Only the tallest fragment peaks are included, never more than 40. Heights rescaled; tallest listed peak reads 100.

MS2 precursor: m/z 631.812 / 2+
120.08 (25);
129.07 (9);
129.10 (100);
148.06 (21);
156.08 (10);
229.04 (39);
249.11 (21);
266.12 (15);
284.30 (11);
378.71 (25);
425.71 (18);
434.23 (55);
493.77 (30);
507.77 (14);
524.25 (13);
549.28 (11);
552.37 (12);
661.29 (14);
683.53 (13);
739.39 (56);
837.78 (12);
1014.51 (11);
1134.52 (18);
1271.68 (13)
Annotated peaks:
  120.08 imm(F)
  148.06 y1
  249.11 y2
  266.12 internal HQ
  425.71 b7-NH3++
  434.23 b7++
  507.77 b8++
  524.25 y4
  549.28 b9-H2O++
  661.29 y5
  739.39 b6
  1014.51 b8
  1134.52 y9
Assignment: KSC[+57.0215]LLHQFTE
Posterior probability: 99%
PTMs: carbamidomethylation on C3; Molecular formula: C55H87N15O17S; Matched intensity: 52%; Backbone bonds with an ion: 6 of 9; Protein: Ras-related protein Rab-14 (RAB14, P61106); Protein positions: 24-33; Observed mass: 1261.609 Da

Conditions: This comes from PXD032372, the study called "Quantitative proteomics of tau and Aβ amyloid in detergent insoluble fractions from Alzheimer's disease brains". Sample from Homo sapiens. Conditions of this sample: material: frontal cortex; clinical group: Alzheimer's disease. enzyme=Lys-N. Instrument: Orbitrap Eclipse, HCD.